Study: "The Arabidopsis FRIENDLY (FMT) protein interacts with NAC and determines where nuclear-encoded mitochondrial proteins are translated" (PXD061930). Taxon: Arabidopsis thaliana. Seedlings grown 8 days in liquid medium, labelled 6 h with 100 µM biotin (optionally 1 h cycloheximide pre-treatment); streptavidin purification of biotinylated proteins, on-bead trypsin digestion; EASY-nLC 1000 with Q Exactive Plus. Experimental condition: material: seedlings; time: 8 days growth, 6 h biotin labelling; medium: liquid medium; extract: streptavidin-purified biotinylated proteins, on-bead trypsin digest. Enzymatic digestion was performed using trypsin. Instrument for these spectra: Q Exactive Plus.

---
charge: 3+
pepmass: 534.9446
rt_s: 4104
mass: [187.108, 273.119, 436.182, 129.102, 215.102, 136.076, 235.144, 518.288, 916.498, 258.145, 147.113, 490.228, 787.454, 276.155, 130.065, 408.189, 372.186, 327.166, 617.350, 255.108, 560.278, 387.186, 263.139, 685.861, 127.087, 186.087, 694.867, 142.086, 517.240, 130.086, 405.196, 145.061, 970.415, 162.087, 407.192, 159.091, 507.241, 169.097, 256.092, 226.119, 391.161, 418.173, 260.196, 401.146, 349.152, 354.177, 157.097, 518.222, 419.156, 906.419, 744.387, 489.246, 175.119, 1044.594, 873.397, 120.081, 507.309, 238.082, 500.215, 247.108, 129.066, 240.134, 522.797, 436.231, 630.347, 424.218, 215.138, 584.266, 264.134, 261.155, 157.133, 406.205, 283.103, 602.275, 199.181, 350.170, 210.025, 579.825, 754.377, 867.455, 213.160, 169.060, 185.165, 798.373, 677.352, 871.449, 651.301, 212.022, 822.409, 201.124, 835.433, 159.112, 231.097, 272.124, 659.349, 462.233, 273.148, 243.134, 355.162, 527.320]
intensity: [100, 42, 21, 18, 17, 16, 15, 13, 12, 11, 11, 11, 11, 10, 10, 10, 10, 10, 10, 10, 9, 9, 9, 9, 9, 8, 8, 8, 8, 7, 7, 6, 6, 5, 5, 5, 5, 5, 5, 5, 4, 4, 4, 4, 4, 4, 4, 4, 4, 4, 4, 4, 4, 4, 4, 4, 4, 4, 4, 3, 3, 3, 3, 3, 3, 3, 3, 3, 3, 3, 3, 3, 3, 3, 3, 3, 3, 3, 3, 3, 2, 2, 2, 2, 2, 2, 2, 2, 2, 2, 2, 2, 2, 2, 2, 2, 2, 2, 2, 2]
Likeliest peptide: DVETNKEGLVLEEK
Estimated probability: 99%
Modifications: none
Elemental formula: C68H115N17O27
Calculated monoisotopic mass: 1601.8148 Da
Bond coverage: 12 of 13
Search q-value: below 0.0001
Peak labels:
129.102	y1-H2O
130.086	y1-NH3
147.113	y1
187.108	a2
215.102	b2
258.145	y2-H2O
276.155	y2
354.177	NKE-H2O internal
372.186	NKE internal
387.186	y3-H2O
405.196	y3
518.288	y4
522.797	y9++
579.825	y10++
617.350	y5
630.347	y11++
685.861	y12-H2O++
694.867	y12++
787.454	y7
798.373	b7-H2O
873.397	b8
916.498	y8
1044.594	y9